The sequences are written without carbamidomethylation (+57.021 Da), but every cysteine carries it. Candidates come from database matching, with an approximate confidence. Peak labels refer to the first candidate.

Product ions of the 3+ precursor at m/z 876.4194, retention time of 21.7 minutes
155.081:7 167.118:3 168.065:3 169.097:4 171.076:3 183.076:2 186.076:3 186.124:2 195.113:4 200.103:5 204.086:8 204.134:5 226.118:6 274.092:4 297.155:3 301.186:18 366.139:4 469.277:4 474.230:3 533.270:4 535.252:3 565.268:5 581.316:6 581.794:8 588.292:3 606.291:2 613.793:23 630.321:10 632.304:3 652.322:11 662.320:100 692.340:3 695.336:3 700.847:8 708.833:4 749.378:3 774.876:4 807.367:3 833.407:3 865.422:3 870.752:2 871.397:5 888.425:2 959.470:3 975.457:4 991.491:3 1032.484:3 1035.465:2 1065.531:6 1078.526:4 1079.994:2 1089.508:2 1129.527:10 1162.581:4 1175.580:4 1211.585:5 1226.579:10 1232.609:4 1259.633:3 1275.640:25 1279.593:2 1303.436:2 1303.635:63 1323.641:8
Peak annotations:
183.076 b2-NH3
186.124 y2-H2O
200.103 b2
204.134 y2
301.186 y3
469.277 y5
606.291 y13++
708.833 b15++
865.422 y18++
870.752 prec-NH3+++
959.470 y20++
1035.465 b22-H2O++
1079.994 b23++
1211.585 y13
1279.593 b14
Match: AQASGSAHSTPNLGHPEDSGVSAPAPGK (good, 90%)
Mods: none
Elemental formula: C109H171N35O41
Calculated monoisotopic mass: 2626.2372 Da
Intensity explained: 13%
Cleavages seen: 8 of 27
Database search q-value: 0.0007
Order taken from the database: A1-Q2, A3-H8, S9-T10, P11-G14, P16-A23, P24-A25, G27-K28

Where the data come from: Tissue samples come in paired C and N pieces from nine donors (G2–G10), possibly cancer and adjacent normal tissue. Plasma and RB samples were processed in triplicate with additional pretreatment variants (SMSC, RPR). Digestion: trypsin. For these spectra the fragmentation method was HCD.